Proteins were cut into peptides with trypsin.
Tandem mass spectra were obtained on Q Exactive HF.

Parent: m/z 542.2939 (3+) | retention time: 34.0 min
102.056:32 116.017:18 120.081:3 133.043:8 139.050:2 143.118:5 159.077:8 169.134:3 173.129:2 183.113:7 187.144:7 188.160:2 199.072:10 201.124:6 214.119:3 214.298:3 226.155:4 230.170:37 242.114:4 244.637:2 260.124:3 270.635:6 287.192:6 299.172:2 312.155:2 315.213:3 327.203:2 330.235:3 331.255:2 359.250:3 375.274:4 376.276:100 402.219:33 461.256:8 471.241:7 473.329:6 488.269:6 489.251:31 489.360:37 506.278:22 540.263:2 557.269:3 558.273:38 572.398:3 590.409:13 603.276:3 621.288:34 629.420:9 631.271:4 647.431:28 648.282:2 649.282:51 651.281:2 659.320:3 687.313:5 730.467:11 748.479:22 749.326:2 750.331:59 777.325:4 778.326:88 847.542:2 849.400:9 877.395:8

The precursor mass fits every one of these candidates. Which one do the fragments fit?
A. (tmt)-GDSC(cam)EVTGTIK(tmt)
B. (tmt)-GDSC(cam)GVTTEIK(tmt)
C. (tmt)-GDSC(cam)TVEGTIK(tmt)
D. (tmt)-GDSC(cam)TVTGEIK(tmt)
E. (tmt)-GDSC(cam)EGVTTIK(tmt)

(tmt)-GDSC(cam)EVTGTIK(tmt), listed as A. Count of matched b and y ions: 12 for A, 6 for B, 10 for C, 8 for D and 9 for E.

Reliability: firm, 99%
Labelled peaks:
376.276,y1 +K(tmt)
489.360,y2 +I
590.409,y3 +T
647.431,y4 +G
748.479,y5 +T
847.542,y6 +V
287.192,b1 +(tmt)-G
402.219,b2 +D
489.251,b3 +S
649.282,b4 +C(cam)
778.326,b5 +E
877.395,b6 +V
359.250,y1-NH3
572.398,y3-H2O
629.420,y4-H2O
315.213,y4-H2O^2
730.467,y5-H2O
471.241,b3-H2O
631.271,b4-H2O
461.256,a3
621.288,a4
750.331,a5
849.400,a6
159.077,internal-TG
173.129,internal-VT-CO
183.113,internal-VT-H2O
201.124,internal-VT
242.114,internal-TGT-H2O
260.124,internal-TGT
102.056,E immonium
133.043,C(cam) immonium
230.170,cleaved tag